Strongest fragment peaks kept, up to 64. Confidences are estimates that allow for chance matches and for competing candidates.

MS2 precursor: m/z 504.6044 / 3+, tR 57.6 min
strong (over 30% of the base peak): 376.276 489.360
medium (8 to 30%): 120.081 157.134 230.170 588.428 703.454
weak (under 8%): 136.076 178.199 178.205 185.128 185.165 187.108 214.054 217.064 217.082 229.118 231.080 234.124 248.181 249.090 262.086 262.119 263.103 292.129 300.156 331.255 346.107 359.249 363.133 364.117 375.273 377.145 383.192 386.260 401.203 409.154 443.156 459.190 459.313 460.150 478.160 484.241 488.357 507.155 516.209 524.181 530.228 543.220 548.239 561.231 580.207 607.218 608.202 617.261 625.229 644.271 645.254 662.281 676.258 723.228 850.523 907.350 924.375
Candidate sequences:
* ALDTM(ox)NFDVIK(tmt) - 99%
Modified residues: oxidation on M5 and a TMT 6/10/11-plex tag on K11 | Formula: C64[13C]4H111N14[15N]O21S | Error: +0.6 ppm | Share of listed intensity explained: 85% | Backbone bonds with an ion: 9 of 10 | Observed mass: 1510.791 Da
Annotation:
376.276	y1
489.360	y2
588.428	y3
703.454	y4
850.523	y5
185.128	b2
300.156	b3
401.203	b4
548.239	b5
662.281	b6
924.375	b8
359.249	y1-NH3
383.192	b4-H2O
484.241	b5-CH4SO
530.228	b5-H2O
644.271	b6-H2O
645.254	b6-NH3
907.350	b8-NH3
157.134	a2
217.082	internal DT
229.118	internal LD
231.080	internal TM(ox)-H2O
234.124	internal NF-CO
249.090	internal TM(ox)
262.086	internal M(ox)N
262.119	internal NF
263.103	internal FD
346.107	internal DTM(ox)-H2O
363.133	internal TM(ox)N
364.117	internal DTM(ox)
377.145	internal NFD
409.154	internal M(ox)NF
478.160	internal DTM(ox)N
524.181	internal M(ox)NFD
120.081	immonium F
230.170	whole tag

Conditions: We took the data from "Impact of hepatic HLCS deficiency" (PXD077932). The specimen is from Mus musculus. Experimental condition: run type: fraction series; material: liver; genotype: Hlcs floxed; time: 24 h fasted; tmt mix: eGFP-injected control and iCre-injected Hlcs liver knockout; fraction: 17. Proteolytic enzyme: trypsin. Acquisition: HCD on Orbitrap Fusion Lumos.